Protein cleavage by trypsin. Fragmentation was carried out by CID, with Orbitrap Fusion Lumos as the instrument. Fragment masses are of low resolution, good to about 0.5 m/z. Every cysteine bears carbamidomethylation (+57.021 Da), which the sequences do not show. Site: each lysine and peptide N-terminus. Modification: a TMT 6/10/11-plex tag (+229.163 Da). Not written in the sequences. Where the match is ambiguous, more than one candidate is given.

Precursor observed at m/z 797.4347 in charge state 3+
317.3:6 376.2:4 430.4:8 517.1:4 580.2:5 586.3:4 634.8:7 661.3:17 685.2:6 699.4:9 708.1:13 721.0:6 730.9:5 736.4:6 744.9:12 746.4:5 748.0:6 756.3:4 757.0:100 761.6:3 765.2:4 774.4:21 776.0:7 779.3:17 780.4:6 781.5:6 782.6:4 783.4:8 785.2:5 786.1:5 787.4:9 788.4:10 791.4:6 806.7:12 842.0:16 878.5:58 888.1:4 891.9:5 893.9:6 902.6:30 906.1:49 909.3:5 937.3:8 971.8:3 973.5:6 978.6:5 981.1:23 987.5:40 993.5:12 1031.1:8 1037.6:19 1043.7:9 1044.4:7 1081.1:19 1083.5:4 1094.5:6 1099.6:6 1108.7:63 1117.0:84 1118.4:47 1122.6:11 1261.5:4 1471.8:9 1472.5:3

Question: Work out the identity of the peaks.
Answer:
y4 580.2
y5 +Q 708.1
y6 +A 779.3
y7 +V 878.5
y8 +D 993.5
y9 +E 1122.6
y12++ +PIR 744.9
y15++ +GIQ 893.9
y17++ +SS 981.1
y18++ +I 1037.6
b1 +S 317.3
b2 +I 430.4
b3 +S 517.1
b5 +SG 661.3
b6 +I 774.4
b7 +Q 902.6
b10++ +PIR 634.8
b11++ +E 699.4
b12++ +D 757.0
b13++ +V 806.7
b14++ +A 842.0
b15++ +Q 906.1
b16++ +Y 987.5
b18++ +IE 1108.7
y12-NH3 1471.8
b4-H2O 586.3
b6-H2O 756.3
y6 13C 780.4

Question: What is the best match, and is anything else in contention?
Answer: SISSGIQPIREDVAQYIER
Match confidence: secure

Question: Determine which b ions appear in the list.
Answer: b1, b2, b3, b5, b6, b7, b10, b11, b12, b13, b14, b15, b16 and b18.